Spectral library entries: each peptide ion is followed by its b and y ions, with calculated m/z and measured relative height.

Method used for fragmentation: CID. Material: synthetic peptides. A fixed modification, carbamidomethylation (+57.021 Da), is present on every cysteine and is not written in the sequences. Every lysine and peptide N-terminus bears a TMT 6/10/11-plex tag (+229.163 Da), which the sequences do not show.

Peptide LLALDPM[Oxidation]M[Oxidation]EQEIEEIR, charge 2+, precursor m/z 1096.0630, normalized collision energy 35
343.254 (6) b1
456.338 (10) b2
527.375 (10) b3
640.460 (10) b4
755.486 (100) b5
868.398 (6) y14++
916.473 (6) y7
924.940 (3) y15++
1045.516 (3) y8
1436.640 (45) y11
1551.667 (6) y12

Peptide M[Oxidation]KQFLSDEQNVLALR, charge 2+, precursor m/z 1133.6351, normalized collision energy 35
359.240 (3) y3
377.206 (3) b1
472.324 (4) y4
529.285 (1) y9++
571.393 (4) y5
662.870 (3) b7++
685.436 (4) y6
727.392 (1) b8++
734.464 (3) b2
766.907 (3) y13++
791.421 (3) b9++
813.494 (23) y7
848.442 (4) b10++
862.522 (7) b3
897.977 (9) b11++
942.537 (100) y8
945.536 (26) y14++
954.519 (10) b12++
990.037 (13) b13++
1009.591 (6) b4
1046.579 (9) b14++
1057.564 (17) y9
1122.675 (6) b5
1144.596 (16) y10
1209.707 (1) b6
1257.680 (7) y11
1324.734 (54) b7
1404.748 (16) y12
1453.776 (10) b8
1532.807 (10) y13
1581.835 (1) b9
1695.878 (1) b10
1794.946 (4) b11
1890.065 (7) y14
1908.030 (3) b12
1979.067 (4) b13

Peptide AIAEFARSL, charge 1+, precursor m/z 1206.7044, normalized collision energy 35
375.235 (3) y3
414.291 (23) b2
446.272 (4) y4
485.328 (32) b3
593.341 (65) y5
614.371 (78) b4
722.383 (6) y6
761.440 (77) b5
793.420 (12) y7
832.477 (68) b6
906.504 (11) y8
988.578 (100) b7
1075.610 (53) b8

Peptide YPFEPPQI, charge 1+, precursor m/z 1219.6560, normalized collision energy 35
357.213 (1) y3
393.234 (8) b1
454.266 (25) y4
490.286 (1) b2
637.355 (10) b3
766.397 (100) b4
827.430 (31) y7
863.450 (8) b5
1088.561 (11) b7

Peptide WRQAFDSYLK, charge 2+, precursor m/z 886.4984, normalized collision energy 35
376.276 (18) y1
416.250 (4) b1
489.360 (6) y2
517.274 (3) b6++
560.790 (1) b7++
572.351 (6) b2
642.322 (3) b8++
652.423 (4) y3
678.877 (2) y9++
698.864 (6) b9++
700.409 (2) b3
739.455 (100) y4
771.446 (4) b4
854.482 (19) y5
918.515 (4) b5
1001.551 (4) y6
1033.542 (100) b6
1072.588 (5) y7
1120.574 (2) b7
1200.646 (5) y8
1283.637 (4) b8
1356.747 (1) y9
1396.721 (10) b9

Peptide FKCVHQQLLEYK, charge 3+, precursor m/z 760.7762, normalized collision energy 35
367.752 (1) b2++
376.276 (19) y1
377.239 (7) b1
447.779 (7) y5++
497.301 (12) b4++
511.808 (2) y6++
539.339 (47) y2
565.831 (39) b5++
575.837 (1) y7++
629.860 (62) b6++
644.367 (10) y8++
668.382 (47) y3
693.901 (100) y9++
734.497 (8) b2
750.432 (38) b8++
773.916 (4) y10++
781.466 (46) y4
806.974 (55) b9++
871.495 (54) b10++
894.550 (36) y5
953.026 (17) b11++
993.596 (9) b4
1022.608 (21) y6
1130.655 (17) b5
1150.667 (8) y7
1258.713 (3) b6
1287.726 (2) y8

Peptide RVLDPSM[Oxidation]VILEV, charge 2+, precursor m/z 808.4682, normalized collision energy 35
360.213 (1) y3
386.271 (1) b1
473.297 (1) y4
522.789 (6) b7++
572.365 (11) y5
598.424 (4) b3
628.865 (33) b9++
685.407 (37) b10++
713.451 (100) b4
719.401 (3) y6
749.929 (53) b11++
903.486 (30) y8
1044.571 (2) b7
1143.639 (3) b8
1256.723 (5) b9
1369.807 (3) b10

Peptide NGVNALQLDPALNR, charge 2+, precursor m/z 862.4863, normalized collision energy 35
344.213 (1) b1
401.235 (1) b2
500.303 (3) b3
570.336 (100) y5
614.346 (2) b4
685.383 (5) b5
798.467 (10) b6
926.526 (7) b7
1039.610 (5) b8
1110.627 (2) y10
1154.637 (88) b9
1224.670 (3) y11
1380.759 (1) y13
1549.854 (1) b13

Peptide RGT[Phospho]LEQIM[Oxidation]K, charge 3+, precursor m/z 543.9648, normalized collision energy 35
193.639 (3) b1++
222.150 (2) b2++
262.159 (2) y2++
312.657 (20) b3++
318.701 (6) y3++
369.199 (3) b4++
376.276 (26) y1
382.731 (4) y4++
386.271 (3) b1
433.720 (94) b5++
443.293 (3) b2
497.750 (90) b6++
503.794 (14) y6++
523.311 (100) y2
554.292 (37) b7++
622.812 (1) y8++
624.307 (5) b3
627.809 (17) b8++
636.395 (42) y3
737.391 (7) b4
764.454 (32) y4
866.433 (9) b5
893.496 (6) y5
994.492 (2) b6
1006.580 (9) y6